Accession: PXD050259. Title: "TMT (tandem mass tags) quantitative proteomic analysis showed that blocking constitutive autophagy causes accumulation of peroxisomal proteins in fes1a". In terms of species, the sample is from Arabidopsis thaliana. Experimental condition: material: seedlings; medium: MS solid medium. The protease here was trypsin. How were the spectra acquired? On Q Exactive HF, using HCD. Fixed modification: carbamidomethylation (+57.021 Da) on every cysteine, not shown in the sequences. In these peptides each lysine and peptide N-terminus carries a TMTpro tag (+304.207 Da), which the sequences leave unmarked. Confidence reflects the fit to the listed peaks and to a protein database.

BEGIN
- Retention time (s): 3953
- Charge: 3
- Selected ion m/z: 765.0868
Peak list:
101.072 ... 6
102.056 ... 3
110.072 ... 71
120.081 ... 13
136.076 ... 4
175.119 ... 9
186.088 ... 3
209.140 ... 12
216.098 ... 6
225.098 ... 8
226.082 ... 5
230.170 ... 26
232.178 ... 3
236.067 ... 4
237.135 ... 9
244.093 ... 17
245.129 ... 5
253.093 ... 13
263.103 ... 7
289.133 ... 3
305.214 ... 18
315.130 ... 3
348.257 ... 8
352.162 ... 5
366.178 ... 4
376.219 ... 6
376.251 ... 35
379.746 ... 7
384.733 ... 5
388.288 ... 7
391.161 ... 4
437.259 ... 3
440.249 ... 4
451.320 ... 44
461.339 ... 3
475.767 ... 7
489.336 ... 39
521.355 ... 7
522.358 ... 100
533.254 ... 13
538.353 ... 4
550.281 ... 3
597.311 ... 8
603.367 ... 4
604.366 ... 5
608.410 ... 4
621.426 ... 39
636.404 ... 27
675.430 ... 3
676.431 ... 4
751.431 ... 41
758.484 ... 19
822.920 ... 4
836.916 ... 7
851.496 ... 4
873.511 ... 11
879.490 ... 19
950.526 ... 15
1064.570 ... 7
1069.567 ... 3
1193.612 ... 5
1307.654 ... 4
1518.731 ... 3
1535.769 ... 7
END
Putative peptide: ALFDQANENLDHVAK (confidence 0.99)
Modified residues: only the fixed ones | Chemical formula: C89[13C]14H163N23[15N]4O31 | Theoretical neutral mass: 2292.2359 Da | Precursor error: +1.1 ppm | Intensity explained: 82% | Bond coverage: 14 of 14 | Measured neutral mass: 2292.239 Da | Stretches of unproven order: none
Marked peaks: 101.072 = Q immonium, 102.056 = E immonium, 110.072 = H immonium, 120.081 = F immonium, 186.088 = int. AN, 209.140 = int. HV-CO, 216.098 = int. DQ-CO, 225.098 = int. DH-CO, 237.135 = int. HV, 244.093 = int. DQ, 253.093 = int. DH, 263.103 = int. FD, 305.214 = intact tag, 315.130 = int. DQA, 348.257 = a1, 352.162 = int. DHV, 366.178 = int. LDH, 376.251 = b1, 379.746 = y4^2, 391.161 = int. FDQ, 437.259 = y5^2, 451.320 = y1, 461.339 = a2, 489.336 = b2, 522.358 = y2, 608.410 = a3, 621.426 = y3, 636.404 = b3, 751.431 = b4, 758.484 = y4, 836.916 = b12^2, 851.496 = a5, 873.511 = y5, 879.490 = b5, 950.526 = b6, 1064.570 = b7, 1193.612 = b8, 1307.654 = b9, 1518.731 = b11-NH3, 1535.769 = b11